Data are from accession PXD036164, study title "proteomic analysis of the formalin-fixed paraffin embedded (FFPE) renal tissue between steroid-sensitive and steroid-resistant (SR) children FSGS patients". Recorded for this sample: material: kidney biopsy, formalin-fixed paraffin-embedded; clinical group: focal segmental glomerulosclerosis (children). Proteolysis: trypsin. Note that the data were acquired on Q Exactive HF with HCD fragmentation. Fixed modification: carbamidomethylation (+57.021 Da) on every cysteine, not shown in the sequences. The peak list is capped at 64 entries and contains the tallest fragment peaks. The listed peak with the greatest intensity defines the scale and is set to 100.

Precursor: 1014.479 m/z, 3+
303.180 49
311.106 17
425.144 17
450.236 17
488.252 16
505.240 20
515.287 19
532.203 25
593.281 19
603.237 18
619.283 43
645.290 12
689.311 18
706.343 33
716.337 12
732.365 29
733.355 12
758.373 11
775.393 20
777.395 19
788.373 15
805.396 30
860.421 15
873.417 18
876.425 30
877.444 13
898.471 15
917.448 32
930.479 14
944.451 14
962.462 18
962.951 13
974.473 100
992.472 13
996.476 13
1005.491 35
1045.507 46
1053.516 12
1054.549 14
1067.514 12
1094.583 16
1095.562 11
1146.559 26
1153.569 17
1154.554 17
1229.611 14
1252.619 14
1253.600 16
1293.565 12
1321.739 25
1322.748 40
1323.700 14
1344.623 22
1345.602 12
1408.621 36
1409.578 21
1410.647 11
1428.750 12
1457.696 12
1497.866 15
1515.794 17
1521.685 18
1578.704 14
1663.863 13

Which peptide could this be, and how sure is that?
YM(ox)NPAIVAPDGFDIIDM(ox)TAGGQINSDQR [99%]

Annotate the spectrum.
974.473,y(9)
303.180,y(2)
1045.507,y(10)
619.283,y(5)
1408.621,y(13)
917.448,y(8)
805.396,b(7)
876.425,b(8)
732.365,y(6)
1146.559,y(11)
532.203,int PDGFD
1344.623,y(13)-CH4SO
505.240,y(4)
777.395,a(7)
1521.685,y(14)
689.311,b(6)-NH3
425.144,b(3)
311.106,b(2)
788.373,b(7)-NH3
860.421,y(7)
1457.696,y(14)-CH4SO
645.290,int PDGFDI

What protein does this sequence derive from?
Ras GTPase-activating-like protein IQGAP2 (IQGAP2, Q13576), residues 1108 to 1135.

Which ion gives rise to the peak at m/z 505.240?
The peak at m/z 505.240 is y(4): the last 4 residues (SDQR), charge 1+.